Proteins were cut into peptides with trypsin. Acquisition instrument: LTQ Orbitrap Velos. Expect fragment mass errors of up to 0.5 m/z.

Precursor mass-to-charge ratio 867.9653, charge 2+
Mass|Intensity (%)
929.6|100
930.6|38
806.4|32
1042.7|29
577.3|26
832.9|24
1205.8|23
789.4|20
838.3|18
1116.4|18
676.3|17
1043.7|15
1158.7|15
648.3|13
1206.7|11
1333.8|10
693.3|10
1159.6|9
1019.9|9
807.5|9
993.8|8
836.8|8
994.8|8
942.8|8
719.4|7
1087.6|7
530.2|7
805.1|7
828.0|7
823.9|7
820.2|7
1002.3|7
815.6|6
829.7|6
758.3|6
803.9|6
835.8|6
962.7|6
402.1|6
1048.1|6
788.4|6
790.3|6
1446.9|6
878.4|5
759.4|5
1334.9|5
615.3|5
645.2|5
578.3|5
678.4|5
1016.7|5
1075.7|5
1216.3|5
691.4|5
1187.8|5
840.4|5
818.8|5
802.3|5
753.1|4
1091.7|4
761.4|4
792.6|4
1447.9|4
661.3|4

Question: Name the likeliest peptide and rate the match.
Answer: C(cam)QLQYLPLAAPVFSK - 99%

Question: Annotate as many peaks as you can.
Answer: y9 at 929.6, y9 isotope at 930.6, b6 at 806.4, y10 at 1042.7, y5 at 577.3, y11 at 1205.8, b6-NH3 at 789.4, b5-NH3 at 676.3, y10 isotope at 1043.7, b10 at 1158.7, y6 at 648.3, y11 isotope at 1206.7, y12 at 1333.8, b5 at 693.3, b10 isotope at 1159.6, b6 isotope at 807.5, y7 at 719.4, b9 at 1087.6, b4 at 530.2, y8-NH3 at 815.6, b3 at 402.1, b6-H2O at 788.4, b6-NH3 isotope at 790.3, y13 at 1446.9, y12 isotope at 1334.9, y5 isotope at 578.3, b8 at 1016.7, y11-H2O at 1187.8, y13 isotope at 1447.9

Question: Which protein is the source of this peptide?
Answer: BPI fold containing family B member 2 (BPIFB2, A0A8V0YYJ3), residues 218 to 232 (other genes whose proteins hold it: 2).

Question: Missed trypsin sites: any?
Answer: None present.